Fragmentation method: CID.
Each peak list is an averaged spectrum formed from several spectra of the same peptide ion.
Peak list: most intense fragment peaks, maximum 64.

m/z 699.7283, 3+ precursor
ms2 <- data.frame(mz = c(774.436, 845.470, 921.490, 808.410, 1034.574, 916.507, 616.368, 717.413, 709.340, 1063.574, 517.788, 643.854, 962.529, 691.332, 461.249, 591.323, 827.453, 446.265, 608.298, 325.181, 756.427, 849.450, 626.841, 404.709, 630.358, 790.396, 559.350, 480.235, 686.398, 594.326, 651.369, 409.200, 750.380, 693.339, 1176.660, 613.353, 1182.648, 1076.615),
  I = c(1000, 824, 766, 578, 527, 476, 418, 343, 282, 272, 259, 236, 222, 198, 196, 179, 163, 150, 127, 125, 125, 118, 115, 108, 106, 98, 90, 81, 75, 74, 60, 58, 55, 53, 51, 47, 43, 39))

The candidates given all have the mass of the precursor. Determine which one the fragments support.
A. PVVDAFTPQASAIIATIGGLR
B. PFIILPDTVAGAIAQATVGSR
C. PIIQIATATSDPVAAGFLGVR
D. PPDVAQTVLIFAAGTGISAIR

Pick D, PPDVAQTVLIFAAGTGISAIR.

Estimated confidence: 0.99
Ions assigned: 409.20 b4 | 446.27 y4 | 480.24 b5 | 559.35 y5 | 608.30 b6 | 616.37 y6 | 686.40 y14-NH3^2 | 691.33 b7-H2O | 709.34 b7 | 717.41 y7 | 756.43 y8-H2O | 774.44 y8 | 790.40 b8-H2O | 808.41 b8 | 827.45 y9-H2O | 845.47 y9 | 916.51 y10 | 921.49 b9 | 1034.57 b10 | 1063.57 y11 | 1176.66 y12